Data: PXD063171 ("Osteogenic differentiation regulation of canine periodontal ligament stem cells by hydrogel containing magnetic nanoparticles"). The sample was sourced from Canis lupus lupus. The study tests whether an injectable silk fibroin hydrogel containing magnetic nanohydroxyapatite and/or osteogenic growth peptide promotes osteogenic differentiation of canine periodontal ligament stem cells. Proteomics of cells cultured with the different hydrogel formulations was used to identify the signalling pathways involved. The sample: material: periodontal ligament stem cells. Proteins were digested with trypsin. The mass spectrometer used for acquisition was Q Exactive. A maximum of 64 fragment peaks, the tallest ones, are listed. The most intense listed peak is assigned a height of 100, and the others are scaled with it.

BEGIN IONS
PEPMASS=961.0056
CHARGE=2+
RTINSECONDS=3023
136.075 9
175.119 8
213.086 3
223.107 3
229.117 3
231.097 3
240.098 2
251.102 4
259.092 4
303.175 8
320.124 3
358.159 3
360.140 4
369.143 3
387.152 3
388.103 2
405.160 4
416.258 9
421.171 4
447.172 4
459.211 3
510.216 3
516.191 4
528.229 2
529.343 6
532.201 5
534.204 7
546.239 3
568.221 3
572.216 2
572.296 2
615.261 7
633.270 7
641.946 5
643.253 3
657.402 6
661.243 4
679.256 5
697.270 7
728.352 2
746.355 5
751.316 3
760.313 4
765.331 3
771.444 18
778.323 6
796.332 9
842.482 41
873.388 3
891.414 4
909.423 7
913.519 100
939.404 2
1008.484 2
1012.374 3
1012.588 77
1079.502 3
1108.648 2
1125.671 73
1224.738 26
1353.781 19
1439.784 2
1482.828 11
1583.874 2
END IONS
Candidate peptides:
1) YSSTEEVLVAANQIIQR	secure
Modifications: none | Error: +0.7 ppm | Intensity explained: 84% | Species: Canis lupus | Order not shown by the fragments: Y1-S2
Ion assignments:
136.075	imm. Y
175.119	y1
213.086	TE-H2O internal
223.107	a2
229.117	EV internal
231.097	TE internal
251.102	b2
259.092	EE internal
303.175	y2
320.124	b3-H2O
358.159	EEV internal
360.140	TEE internal
405.160	SSTE internal
416.258	y3
421.171	b4-H2O
447.172	STEE internal
529.343	y4
568.221	b5
657.402	y5
679.256	b6-H2O
697.270	b6
771.444	y6
778.323	b7-H2O
796.332	b7
842.482	y7
891.414	b8-H2O
909.423	b8
913.519	y8
1008.484	b9
1012.588	y9
1108.648	y10-NH3
1125.671	y10
1224.738	y11
1353.781	y12
1482.828	y13
1583.874	y14